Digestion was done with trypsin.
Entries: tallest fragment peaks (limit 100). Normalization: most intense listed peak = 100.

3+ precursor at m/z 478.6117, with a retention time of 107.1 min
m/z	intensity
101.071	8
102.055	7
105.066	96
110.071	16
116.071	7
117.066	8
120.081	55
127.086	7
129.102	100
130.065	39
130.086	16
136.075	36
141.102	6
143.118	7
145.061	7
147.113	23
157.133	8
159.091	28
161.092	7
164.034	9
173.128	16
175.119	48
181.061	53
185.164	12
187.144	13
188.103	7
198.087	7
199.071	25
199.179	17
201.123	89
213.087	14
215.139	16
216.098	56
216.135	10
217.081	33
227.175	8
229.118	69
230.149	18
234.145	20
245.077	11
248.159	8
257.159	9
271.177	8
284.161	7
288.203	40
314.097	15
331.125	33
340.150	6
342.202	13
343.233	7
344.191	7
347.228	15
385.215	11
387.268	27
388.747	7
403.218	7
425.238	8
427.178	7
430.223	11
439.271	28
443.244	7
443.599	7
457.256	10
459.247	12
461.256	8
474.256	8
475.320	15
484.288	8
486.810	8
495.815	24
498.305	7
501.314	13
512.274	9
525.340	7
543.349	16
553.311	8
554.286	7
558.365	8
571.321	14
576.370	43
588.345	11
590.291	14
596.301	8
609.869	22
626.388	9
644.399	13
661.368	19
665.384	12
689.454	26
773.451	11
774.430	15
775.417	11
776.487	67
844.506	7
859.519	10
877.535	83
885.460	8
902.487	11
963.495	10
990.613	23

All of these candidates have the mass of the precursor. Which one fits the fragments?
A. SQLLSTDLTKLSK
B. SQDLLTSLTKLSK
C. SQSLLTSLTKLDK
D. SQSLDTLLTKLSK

B
b and y ions matched in the spectrum: 8 for A, 15 for B, 3 for C and 8 for D.

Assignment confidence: 0.99
Labelled peaks:
147.113 → y1
234.145 → y2
347.228 → y3
475.320 → y4
576.370 → y5
689.454 → y6
776.487 → y7
388.747 → y7 2+
877.535 → y8
439.271 → y8 2+
990.613 → y9
495.815 → y9 2+
609.869 → y11 2+
216.098 → b2
331.125 → b3
129.102 → y1-H2O
130.086 → y1-NH3
216.135 → y2-H2O
558.365 → y5-H2O
859.519 → y8-H2O
486.810 → y9-H2O 2+
543.349 → y10-H2O 2+
665.384 → y12-NH3 2+
198.087 → b2-H2O
199.071 → b2-NH3
314.097 → b3-NH3
427.178 → b4-NH3
188.103 → a2
342.202 → internal-DLL
343.233 → internal-LTK
403.218 → internal-TSLT
101.071 → imm(Q)
Another precursor seems to contribute: DEGSKAFFKGAWSNVLR/4 at m/z 478.75, with y1 175.119, b2 245.077, y2 288.203, y3 387.268, y4 501.314, y5 588.345, y6 774.430, y8 902.487